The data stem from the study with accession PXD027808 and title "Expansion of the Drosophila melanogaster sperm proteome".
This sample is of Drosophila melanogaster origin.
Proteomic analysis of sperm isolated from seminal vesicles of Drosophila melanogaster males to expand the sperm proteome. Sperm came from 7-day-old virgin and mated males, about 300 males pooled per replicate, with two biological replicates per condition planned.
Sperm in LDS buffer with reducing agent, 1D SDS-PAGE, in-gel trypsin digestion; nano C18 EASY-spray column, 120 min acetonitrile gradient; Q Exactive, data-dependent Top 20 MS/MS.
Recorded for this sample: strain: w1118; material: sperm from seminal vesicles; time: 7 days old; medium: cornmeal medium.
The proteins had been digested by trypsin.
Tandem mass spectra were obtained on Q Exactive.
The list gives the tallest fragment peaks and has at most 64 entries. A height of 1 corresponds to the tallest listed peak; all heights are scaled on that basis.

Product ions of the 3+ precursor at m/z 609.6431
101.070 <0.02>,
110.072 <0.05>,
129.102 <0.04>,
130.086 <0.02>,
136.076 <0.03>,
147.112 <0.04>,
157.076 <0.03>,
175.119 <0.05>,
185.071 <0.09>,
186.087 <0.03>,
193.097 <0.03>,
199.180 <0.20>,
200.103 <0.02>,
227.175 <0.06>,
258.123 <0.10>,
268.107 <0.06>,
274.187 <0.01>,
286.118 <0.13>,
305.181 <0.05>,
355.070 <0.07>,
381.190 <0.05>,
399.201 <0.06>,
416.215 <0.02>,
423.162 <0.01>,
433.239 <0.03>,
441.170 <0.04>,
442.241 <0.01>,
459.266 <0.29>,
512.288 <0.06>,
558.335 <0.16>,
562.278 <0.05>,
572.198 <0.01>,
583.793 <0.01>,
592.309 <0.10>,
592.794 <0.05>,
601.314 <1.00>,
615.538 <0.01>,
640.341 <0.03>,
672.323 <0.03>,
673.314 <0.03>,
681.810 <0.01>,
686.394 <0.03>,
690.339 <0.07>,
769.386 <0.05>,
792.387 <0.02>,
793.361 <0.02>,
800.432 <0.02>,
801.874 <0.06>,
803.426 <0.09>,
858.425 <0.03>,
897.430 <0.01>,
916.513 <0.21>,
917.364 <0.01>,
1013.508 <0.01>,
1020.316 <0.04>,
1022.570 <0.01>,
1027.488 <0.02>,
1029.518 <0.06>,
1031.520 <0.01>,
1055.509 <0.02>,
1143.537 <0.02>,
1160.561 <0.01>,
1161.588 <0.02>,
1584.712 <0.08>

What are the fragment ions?
y1 at 175.12 | y2 at 274.19 | y4 at 459.27 | y5 at 558.34 | y6 at 686.39 | y7 at 800.43 | b2 at 227.18 | b10 at 1027.49 | y4-NH3 at 442.24 | a2 at 199.18 | NQVG internal at 399.20 | DTSH internal at 441.17 | Q immonium at 101.07 | H immonium at 110.07

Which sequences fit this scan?
IIDTSHMSAANQVGQVR (99%)

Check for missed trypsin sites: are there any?
The peptide contains none.

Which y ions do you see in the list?
y1, y2, y4, y5, y6 and y7.

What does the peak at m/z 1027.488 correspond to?
Peak at m/z 1027.488, assigned b10: the first 10 residues (IIDTSHMSAA), charge 1+.

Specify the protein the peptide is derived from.
Uncharacterized protein, isoform E (Sordl, B7Z0M7), residues 427 to 443 (other genes whose proteins hold it: 1).